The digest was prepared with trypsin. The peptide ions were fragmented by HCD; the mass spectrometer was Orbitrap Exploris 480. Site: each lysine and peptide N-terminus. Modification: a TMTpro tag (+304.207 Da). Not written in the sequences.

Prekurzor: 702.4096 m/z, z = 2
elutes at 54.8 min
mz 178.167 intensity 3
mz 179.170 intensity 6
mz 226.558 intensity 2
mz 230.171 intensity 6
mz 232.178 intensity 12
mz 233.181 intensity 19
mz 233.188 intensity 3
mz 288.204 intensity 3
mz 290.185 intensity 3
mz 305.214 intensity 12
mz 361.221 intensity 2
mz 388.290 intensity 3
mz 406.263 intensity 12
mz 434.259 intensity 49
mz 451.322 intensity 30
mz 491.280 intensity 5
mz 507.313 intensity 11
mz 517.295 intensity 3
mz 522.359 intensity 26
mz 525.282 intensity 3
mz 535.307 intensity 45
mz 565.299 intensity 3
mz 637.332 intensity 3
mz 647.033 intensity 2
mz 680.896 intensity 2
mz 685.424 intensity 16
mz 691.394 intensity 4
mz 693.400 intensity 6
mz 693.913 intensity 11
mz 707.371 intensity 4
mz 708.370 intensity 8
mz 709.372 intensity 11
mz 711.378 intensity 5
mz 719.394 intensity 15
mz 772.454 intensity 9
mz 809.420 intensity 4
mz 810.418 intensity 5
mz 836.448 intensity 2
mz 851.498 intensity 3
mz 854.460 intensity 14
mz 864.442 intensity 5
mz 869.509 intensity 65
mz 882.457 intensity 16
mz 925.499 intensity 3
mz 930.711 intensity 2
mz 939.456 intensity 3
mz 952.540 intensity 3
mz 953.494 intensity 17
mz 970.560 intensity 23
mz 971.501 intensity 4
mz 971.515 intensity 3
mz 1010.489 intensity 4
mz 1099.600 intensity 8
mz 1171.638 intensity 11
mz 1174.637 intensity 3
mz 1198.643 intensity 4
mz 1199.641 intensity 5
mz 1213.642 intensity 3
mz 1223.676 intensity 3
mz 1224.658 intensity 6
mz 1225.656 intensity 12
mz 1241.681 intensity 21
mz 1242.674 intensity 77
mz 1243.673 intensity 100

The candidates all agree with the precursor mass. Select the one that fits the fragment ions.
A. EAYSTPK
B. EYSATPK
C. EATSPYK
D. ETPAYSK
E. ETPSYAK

The answer is E. How many b and y ions match? 4 for A, 4 for B, 4 for C, 7 for D and 11 for E.

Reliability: 99%
Identified fragments: 305.214 -> tag ion; 406.263 -> a1; 434.259 -> b1; 451.322 -> y1; 507.313 -> a2; 517.295 -> b2-H2O; 522.359 -> y2; 535.307 -> b2; 685.424 -> y3; 691.394 -> a4; 693.400 -> prec-H2O^2+; 719.394 -> b4; 772.454 -> y4; 851.498 -> y5-H2O; 854.460 -> a5; 864.442 -> b5-H2O; 869.509 -> y5; 882.457 -> b5; 925.499 -> a6; 952.540 -> y6-H2O; 953.494 -> b6; 970.560 -> y6